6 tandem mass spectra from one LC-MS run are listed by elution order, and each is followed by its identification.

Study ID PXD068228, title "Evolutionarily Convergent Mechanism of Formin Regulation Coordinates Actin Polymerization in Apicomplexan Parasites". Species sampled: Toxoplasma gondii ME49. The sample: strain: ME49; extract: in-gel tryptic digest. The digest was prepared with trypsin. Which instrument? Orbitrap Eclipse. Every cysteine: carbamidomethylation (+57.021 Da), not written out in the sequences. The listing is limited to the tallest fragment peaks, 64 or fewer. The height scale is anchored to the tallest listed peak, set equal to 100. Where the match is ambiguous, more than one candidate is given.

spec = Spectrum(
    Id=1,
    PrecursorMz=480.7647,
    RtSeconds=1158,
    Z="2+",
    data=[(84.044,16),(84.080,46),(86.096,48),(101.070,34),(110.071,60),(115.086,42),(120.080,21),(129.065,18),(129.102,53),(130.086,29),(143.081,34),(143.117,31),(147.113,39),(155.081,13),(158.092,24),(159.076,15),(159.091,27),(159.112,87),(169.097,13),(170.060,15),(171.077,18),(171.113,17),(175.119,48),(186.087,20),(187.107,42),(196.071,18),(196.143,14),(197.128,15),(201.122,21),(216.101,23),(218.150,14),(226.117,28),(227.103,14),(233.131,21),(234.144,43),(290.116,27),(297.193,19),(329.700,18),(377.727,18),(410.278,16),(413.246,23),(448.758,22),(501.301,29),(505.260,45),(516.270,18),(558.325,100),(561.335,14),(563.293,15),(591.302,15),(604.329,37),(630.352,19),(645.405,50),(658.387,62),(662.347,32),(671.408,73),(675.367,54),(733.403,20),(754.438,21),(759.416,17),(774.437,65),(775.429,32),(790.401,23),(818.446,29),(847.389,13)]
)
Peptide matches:
1. AAM[Oxidation]LGPAVSK [0.99]
Modified residues: oxidation on M3
Cleavages seen: 6 of 9
Precursor neutral mass: 959.515 Da
Fragment assignments: 84.080 imm K-NH3, 86.096 imm L/I, 115.086 a2, 129.102 y1-H2O, 130.086 y1-NH3, 143.081 b2, 147.113 y1, 226.117 b3-CH4SO, 234.144 y2, 290.116 b3, 501.301 y5, 558.325 y6, 671.408 y7, 818.446 y8

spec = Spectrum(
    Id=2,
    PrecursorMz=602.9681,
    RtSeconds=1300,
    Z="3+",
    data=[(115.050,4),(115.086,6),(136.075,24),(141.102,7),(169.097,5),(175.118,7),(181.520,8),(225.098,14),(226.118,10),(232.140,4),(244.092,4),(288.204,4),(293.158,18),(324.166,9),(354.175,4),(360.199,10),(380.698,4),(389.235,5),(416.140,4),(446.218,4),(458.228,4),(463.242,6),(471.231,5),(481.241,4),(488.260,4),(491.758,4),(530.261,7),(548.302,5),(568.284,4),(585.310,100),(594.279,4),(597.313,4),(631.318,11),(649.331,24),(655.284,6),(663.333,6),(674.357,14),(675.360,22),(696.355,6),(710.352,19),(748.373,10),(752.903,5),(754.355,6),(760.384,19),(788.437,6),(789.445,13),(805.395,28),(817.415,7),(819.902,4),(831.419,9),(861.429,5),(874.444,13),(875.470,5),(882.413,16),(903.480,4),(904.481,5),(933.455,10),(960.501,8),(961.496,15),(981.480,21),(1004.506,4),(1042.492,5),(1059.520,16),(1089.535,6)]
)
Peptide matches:
1. APPPQGTPQQGYPQGGAR [0.99]
Modified residues: none
Cleavages seen: 9 of 17
Precursor neutral mass: 1805.882 Da
Fragment assignments: 115.050 int(GG), 136.075 imm Y, 141.102 a2, 169.097 b2, 175.118 y1, 226.118 int(PQ), 293.158 y6²⁺, 354.175 int(PQQ), 360.199 y4, 471.231 y5-NH3, 481.241 int(PPQGT), 488.260 y5, 568.284 y6-NH3, 585.310 y6, 631.318 b7-H2O, 649.331 b7, 748.373 y7, 805.395 y8, 819.902 y16²⁺, 874.444 b9, 933.455 y9, 1042.492 b11-NH3, 1059.520 b11

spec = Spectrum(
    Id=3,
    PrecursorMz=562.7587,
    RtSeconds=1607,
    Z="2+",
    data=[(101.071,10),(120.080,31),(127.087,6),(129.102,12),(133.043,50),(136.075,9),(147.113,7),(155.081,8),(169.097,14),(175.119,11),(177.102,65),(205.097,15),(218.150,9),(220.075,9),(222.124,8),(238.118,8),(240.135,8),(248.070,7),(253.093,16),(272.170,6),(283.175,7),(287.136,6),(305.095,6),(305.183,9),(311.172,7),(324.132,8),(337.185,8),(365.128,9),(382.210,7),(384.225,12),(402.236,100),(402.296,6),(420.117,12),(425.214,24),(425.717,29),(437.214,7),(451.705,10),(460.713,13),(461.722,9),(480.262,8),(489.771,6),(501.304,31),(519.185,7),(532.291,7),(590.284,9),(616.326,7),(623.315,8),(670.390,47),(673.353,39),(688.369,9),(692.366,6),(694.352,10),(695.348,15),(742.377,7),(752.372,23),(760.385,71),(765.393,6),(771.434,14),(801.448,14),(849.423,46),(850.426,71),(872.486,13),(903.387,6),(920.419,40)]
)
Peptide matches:
1. GFCSGDVPSAK [0.99]
Modified residues: only the fixed ones
Cleavages seen: 9 of 10
Precursor neutral mass: 1123.503 Da
Fragment assignments: 120.080 imm F, 129.102 y1-H2O, 133.043 imm C(cam), 147.113 y1, 177.102 a2, 205.097 b2, 218.150 y2, 220.075 int(CS-CO), 248.070 int(CS), 305.095 int(CSG), 305.183 y3, 365.128 b3, 384.225 y4-H2O, 402.236 y4, 420.117 int(CSGD), 451.705 y9-H2O²⁺, 460.713 y9²⁺, 501.304 y5, 616.326 y6, 673.353 y7, 742.377 y8-H2O, 760.385 y8, 903.387 y9-NH3, 920.419 y9
Probable second peptide in the scan: TGQPAPAAAAPGYQTQR [z=3] - 175.119 y1, 287.136 b3, 623.315 b7, 694.352 b8, 695.348 y5, 752.372 y6, 765.393 b9, 849.423 y7

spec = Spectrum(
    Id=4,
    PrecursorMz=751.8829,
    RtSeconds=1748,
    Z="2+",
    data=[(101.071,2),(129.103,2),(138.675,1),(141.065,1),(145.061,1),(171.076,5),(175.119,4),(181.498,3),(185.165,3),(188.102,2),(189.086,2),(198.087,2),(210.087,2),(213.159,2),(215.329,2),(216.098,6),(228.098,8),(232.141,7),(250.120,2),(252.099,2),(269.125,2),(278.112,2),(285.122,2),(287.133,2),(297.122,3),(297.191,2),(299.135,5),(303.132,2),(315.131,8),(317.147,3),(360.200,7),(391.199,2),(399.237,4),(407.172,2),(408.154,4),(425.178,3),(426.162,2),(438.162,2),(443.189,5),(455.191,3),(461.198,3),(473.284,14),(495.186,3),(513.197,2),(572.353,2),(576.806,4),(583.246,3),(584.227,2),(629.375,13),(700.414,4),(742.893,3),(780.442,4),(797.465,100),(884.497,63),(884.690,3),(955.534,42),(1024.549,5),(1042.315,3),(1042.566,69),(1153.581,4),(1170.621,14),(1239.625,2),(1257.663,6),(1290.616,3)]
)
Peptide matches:
1. GSTSQSASPAGVIQGR [0.99]
Modified residues: none
Cleavages seen: 14 of 15
Precursor neutral mass: 1501.751 Da
Fragment assignments: 101.071 imm Q, 145.061 b2, 171.076 int(ST-H2O), 175.119 y1, 185.165 int(VI-CO), 188.102 int(SQ-CO), 189.086 int(ST), 198.087 int(SQ-H2O), 213.159 int(VI), 216.098 int(SQ), 228.098 b3-H2O, 232.141 y2, 269.125 int(QSA-H2O), 285.122 int(SQS-H2O), 287.133 int(QSA), 299.135 int(TSQ-H2O), 303.132 int(SQS), 315.131 b4-H2O, 317.147 int(TSQ), 360.200 y3, 399.237 y8²⁺, 443.189 b5-H2O, 461.198 b5, 473.284 y4, 572.353 y5, 576.806 y12-H2O²⁺, 629.375 y6, 700.414 y7, 780.442 y8-NH3, 797.465 y8, 884.497 y9, 955.534 y10, 1024.549 y11-H2O, 1042.566 y11, 1170.621 y12, 1257.663 y13

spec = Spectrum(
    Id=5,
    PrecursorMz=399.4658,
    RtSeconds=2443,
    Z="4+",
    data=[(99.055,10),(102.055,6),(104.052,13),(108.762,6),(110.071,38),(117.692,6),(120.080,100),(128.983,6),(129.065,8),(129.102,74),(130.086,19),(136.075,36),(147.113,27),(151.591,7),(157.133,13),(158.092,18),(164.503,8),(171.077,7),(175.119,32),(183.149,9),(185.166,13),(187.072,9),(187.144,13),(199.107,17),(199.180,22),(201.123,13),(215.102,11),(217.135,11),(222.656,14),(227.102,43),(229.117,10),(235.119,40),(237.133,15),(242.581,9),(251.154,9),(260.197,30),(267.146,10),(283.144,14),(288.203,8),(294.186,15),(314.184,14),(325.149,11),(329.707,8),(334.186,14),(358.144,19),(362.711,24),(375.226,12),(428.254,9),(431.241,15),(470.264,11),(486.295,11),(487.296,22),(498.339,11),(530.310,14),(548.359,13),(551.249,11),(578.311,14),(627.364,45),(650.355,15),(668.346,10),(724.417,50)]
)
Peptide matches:
1. NASKPEMLPPHVFK [0.90]
Modified residues: none
Cleavages seen: 5 of 13
Precursor neutral mass: 1593.834 Da
Fragment assignments: 102.055 imm E, 104.052 imm M, 110.071 imm H, 120.080 imm F, 129.102 y1-H2O, 130.086 y1-NH3, 147.113 y1, 158.092 a2, 294.186 y2, 314.184 y5²⁺, 334.186 int(PHV), 358.144 int(PEM), 362.711 y6²⁺, 431.241 int(PPHV), 530.310 y4, 578.311 int(PPHVF), 627.364 y5, 724.417 y6

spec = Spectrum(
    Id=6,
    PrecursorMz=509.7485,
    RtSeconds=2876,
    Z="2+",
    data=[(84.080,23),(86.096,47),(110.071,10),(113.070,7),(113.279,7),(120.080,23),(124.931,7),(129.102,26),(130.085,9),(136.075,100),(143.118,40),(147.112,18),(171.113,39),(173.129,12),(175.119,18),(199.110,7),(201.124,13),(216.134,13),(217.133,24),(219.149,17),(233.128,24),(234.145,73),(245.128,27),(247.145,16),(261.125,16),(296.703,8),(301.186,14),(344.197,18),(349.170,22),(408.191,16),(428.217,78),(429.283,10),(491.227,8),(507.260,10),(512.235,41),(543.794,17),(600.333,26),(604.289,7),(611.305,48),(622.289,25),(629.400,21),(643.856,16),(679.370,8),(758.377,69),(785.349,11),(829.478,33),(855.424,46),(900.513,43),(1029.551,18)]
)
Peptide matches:
1. YPFVYDSK [0.99]
Modified residues: none
Cleavages seen: 7 of 7
Precursor neutral mass: 1017.482 Da
Fragment assignments: 84.080 imm K-NH3, 120.080 imm F, 129.102 y1-H2O, 130.085 y1-NH3, 136.075 imm Y, 147.112 y1, 216.134 y2-H2O, 217.133 int(PF-CO), 219.149 int(FV-CO), 233.128 a2, 234.145 y2, 245.128 int(PF), 247.145 int(FV), 261.125 b2, 344.197 int(PFV), 349.170 y3, 408.191 b3, 428.217 y7²⁺, 507.260 b4, 512.235 y4, 611.305 y5, 622.289 int(PFVYD), 758.377 y6, 785.349 b6, 855.424 y7
Probable second peptide in the scan: VAASLGEAAESLKGPK [z=3] - 171.113 b2, 301.186 y3, 429.283 y4, 629.400 y6, 829.478 y8, 900.513 y9, 1029.551 y10